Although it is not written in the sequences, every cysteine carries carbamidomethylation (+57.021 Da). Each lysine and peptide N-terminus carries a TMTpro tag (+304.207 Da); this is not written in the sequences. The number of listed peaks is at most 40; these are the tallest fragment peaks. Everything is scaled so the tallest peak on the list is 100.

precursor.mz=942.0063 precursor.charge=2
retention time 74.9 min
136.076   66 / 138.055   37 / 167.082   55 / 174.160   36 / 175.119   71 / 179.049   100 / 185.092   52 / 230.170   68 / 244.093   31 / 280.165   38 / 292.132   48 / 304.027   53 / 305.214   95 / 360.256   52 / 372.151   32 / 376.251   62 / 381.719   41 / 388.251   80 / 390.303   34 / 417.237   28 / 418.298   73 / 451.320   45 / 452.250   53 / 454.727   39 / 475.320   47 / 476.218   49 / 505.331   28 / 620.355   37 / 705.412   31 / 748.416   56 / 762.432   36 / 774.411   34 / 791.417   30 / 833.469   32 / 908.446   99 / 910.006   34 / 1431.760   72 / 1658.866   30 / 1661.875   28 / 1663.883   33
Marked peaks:
| m/z | ion |
|---|---|
| 175.119 | y1 |
| 1431.760 | y12 |
| 452.250 | b1 |
| 910.006 | prec-64^2 |
| 136.076 | imm(Y) |
| 305.214 | intact tag |
Interpretation: M(+15.99)PYTQAVINEIQR
Chance of being right: 60%
Observed mass: 1881.998 Da

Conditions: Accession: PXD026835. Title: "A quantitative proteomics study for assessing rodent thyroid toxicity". Sample from Rattus norvegicus. Conditions of this sample: strain: Wistar (RjHan:WI), male; material: liver; fraction: 2. The proteins had been digested by trypsin. Peptides were fragmented with HCD and the spectra were recorded on Q Exactive HF.